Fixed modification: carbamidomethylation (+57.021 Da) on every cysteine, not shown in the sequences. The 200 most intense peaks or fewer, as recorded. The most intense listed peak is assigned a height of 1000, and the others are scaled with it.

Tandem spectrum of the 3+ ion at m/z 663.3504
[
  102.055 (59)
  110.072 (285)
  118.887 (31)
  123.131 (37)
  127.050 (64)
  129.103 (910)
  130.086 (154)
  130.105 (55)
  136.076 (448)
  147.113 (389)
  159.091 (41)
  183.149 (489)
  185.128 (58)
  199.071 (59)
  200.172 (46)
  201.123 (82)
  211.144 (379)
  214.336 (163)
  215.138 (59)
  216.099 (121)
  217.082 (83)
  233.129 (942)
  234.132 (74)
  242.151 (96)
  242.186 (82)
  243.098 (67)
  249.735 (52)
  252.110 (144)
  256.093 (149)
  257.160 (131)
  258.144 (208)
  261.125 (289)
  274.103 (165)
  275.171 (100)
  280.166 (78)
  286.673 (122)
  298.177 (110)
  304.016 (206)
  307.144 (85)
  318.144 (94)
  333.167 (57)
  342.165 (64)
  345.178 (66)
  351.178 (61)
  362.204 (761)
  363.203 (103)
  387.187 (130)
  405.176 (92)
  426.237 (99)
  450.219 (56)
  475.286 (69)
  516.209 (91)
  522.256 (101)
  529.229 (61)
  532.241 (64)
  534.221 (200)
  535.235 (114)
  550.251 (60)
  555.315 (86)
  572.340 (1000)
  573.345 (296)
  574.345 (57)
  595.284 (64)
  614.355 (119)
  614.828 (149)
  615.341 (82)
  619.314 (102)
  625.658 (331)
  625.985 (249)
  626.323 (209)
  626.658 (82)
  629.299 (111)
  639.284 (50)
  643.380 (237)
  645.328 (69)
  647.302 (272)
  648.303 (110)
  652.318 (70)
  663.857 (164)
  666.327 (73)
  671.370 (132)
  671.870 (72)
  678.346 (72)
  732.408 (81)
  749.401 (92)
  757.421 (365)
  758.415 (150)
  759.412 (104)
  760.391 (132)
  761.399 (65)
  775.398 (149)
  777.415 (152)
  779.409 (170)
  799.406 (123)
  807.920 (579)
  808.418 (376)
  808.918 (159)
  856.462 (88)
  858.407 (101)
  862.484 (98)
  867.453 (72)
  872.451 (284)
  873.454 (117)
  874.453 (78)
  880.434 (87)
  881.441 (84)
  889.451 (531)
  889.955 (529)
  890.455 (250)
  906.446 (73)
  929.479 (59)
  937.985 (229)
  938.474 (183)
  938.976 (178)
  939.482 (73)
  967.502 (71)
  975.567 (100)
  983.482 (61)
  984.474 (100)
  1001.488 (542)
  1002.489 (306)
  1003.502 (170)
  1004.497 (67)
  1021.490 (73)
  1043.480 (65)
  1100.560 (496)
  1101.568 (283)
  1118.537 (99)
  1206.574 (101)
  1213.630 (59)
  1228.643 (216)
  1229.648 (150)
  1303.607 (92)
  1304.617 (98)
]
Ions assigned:
  147.113 y1 +K
  275.171 y2 +Q
  362.204 y3 +S
  475.286 y4 +I
  572.340 y5 +P
  286.673 y5^2+
  643.380 y6 +A
  757.421 y7 +N
  872.451 y8 +D
  1001.488 y9 +E
  1100.560 y10 +V
  1228.643 y11 +K
  614.828 y11^2+
  671.370 y12^2+ +L
  779.409 y14^2+ +SE
  807.920 y15^2+ +G
  889.451 y16^2+ +Y
  937.985 y17^2+ +P
  625.658 y17^3+
  211.144 b2 +IP
  647.302 b6
  760.391 b7 +L
  129.103 y1-H2O
  130.086 y1-NH3
  257.160 y2-H2O
  258.144 y2-NH3
  345.178 y3-NH3
  555.315 y5-NH3
  983.482 y9-H2O
  799.406 y15-NH3^2+
  629.299 b6-H2O
  183.149 a2
  199.071 internal SE-H2O
  201.123 internal IS
  216.099 internal SQ
  217.082 internal SE
  233.129 internal PY-CO
  242.186 internal LK
  256.093 internal GSE-H2O
  261.125 internal PY
  274.103 internal GSE
  280.166 internal PIS-H2O
  298.177 internal PIS
  318.144 internal PYG
  387.187 internal GSEL
  405.176 internal PYGS
  426.237 internal PISQ
  534.221 internal PYGSE
  102.055 immonium E
  136.076 immonium Y
  130.105 y1-H2O isotope
  234.132 internal PY-CO isotope
  363.203 y3 isotope
  573.345 y5 isotope
  574.345 y5 2nd isotope
  648.303 b6 isotope
  671.870 y12^2+ isotope
  761.399 b7 isotope
  808.418 y15^2+ isotope
  808.918 y15^2+ 2nd isotope
  873.454 y8 isotope
  874.453 y8 2nd isotope
  889.955 y16^2+ isotope
  890.455 y16^2+ 2nd isotope
  1002.489 y9 isotope
  1101.568 y10 isotope
  1229.648 y11 isotope
Candidates, best first:
- IPYGSELKVEDNAPISQK	0.99
Calculated mass: 1987.0262 Da
Precursor error: +1.6 ppm
Bonds covered: 16 of 17
Source protein: Multifunctional fusion protein (rpoB, A0ABN0B7Z4)
Species: Helicobacter cinaedi
Observed mass: 1987.029 Da

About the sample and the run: The sample material stems from Helicobacter cinaedi CCUG 18818 = ATCC BAA-847. Recorded for this sample: strain: ATCC BAA-847. For digestion, trypsin was used. Mass spectrometer used: Q Exactive HF.